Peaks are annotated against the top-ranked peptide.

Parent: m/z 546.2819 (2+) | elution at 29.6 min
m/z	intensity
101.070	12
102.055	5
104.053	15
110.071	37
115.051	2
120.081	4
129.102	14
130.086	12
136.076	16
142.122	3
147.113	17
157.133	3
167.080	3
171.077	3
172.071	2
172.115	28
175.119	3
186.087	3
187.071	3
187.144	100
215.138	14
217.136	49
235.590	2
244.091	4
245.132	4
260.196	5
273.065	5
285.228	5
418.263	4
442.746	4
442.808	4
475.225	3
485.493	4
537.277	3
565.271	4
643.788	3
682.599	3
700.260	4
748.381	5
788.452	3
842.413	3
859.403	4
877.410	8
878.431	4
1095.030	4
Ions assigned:
147.113  y1+
260.196  y2+
418.263  y4+
748.381  y7+
215.138  b2+
129.102  y1-H2O+
130.086  y1-NH3+
859.403  y8-H2O+
187.144  a2+
537.277  p-H2O++
102.055  imm(E)
Likeliest peptide: TLENTDSAIK
How sure: confident
Modifications: none
Formula: C45H78N12O19
Bond coverage: 5 of 9
Neutral mass: 1090.549 Da

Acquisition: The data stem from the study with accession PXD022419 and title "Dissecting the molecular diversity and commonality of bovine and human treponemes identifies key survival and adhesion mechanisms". Digestion of the proteins employed trypsin. The data come from Q Exactive.